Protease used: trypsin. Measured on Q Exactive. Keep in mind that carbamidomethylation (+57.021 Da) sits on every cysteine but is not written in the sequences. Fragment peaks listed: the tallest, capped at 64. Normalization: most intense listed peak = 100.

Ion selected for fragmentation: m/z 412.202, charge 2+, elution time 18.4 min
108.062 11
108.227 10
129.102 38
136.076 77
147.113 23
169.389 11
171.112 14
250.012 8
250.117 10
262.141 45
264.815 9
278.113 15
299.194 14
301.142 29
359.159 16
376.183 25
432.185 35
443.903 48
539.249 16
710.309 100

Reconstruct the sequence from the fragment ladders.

Precursor m/z = 412.202, charge = 2+, neutral mass = 822.389 Da.

Series: y; read from: C-terminus; start: water plus a proton (19.018):
y1 147.113: +128.095 = K
y2 262.141: +115.028 = D
y3 376.183: +114.042 = N
y4 539.249: +163.066 = Y
y6 710.309: +171.060 = a gap, perhaps G + N
From the last y ion to the whole peptide (MH+): 113.09 = L/I

These steps get as far as L[171.060 Da]YNDK, leaving the gaps open. Leu and Ile weigh the same, so both are written L.

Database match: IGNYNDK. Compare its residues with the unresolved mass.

The gap of 171.060 is GN, calculated 171.064.
The whole peptide comes to 822.387 Da, against 822.389 measured.

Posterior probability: 99%
Fragment annotation: y1+ +K (147.11), y2+ +D (262.14), y3+ +N (376.18), y4+ +Y (539.25), y6+ +GN (710.31), b2+ +IG (171.11), y1-H2O+ (129.10), y3-NH3+ (359.16), internal NY-CO (250.12), internal NY (278.11), imm. Y (136.08)